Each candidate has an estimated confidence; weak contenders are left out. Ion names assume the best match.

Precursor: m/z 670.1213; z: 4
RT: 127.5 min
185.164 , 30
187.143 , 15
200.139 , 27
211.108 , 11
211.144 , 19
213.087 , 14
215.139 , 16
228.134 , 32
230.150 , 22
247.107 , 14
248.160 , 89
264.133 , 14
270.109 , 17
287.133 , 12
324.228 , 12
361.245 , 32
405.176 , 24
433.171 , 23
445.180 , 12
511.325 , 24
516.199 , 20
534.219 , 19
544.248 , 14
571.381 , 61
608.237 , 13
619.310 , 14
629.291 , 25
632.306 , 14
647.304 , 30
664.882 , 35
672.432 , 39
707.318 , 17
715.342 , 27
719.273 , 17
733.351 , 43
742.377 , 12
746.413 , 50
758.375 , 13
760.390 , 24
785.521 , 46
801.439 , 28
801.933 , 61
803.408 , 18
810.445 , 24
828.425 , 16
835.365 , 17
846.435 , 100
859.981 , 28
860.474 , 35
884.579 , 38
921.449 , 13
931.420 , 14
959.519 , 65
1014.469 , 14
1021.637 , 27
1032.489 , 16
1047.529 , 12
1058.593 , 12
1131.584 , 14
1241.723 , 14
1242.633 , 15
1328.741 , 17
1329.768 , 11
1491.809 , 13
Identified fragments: 248.160 -> y2, 361.245 -> y3, 571.381 -> y5, 672.432 -> y6, 785.521 -> y7, 884.579 -> y8, 1021.637 -> y9, 511.325 -> y9++, 1241.723 -> y11, 1328.741 -> y12, 664.882 -> y12++, 1491.809 -> y13, 746.413 -> y13++, 810.445 -> y14++, 859.981 -> y15++, 200.139 -> b2, 632.306 -> b6, 733.351 -> b7, 846.435 -> b8, 959.519 -> b9, 1058.593 -> b10, 230.150 -> y2-H2O, 801.439 -> y14-H2O++, 801.933 -> y14-NH3++, 715.342 -> b7-H2O, 828.425 -> b8-H2O, 187.143 -> internal TL-CO, 211.144 -> internal PL, 213.087 -> internal PD, 215.139 -> internal TL, 228.134 -> internal VQ, 270.109 -> internal PDG, 324.228 -> internal PLL, 433.171 -> internal PDGY, 445.180 -> internal SGYH, 534.219 -> internal PDGYT, 647.304 -> internal PDGYTL
Match: AKPDGYTLLVQYSGYHVITPLLTK
Posterior probability: 0.99
Formula: C126H197N29O35 | Theoretical neutral mass: 2676.4527 Da | Precursor error: +1.3 ppm | Share of listed intensity explained: 72% | Protein: Extra-cytoplasmic Solute Receptor (bug, Q1LLH4) | Organism: Cupriavidus metallidurans | Neutral mass: 2676.456 Da | Residues whose order the peaks leave open: A1-K2, P3-Y6, G14-Y15, P20-L21, T23-K24

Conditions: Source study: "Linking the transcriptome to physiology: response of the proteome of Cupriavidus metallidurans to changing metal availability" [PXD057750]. Organism(s): Cupriavidus metallidurans CH34. Sample conditions: medium: Tris-buffered mineral salt medium with sodium gluconate. Cleavage enzyme: trypsin. Mass spectrometer Orbitrap Exploris 480, fragmentation HCD.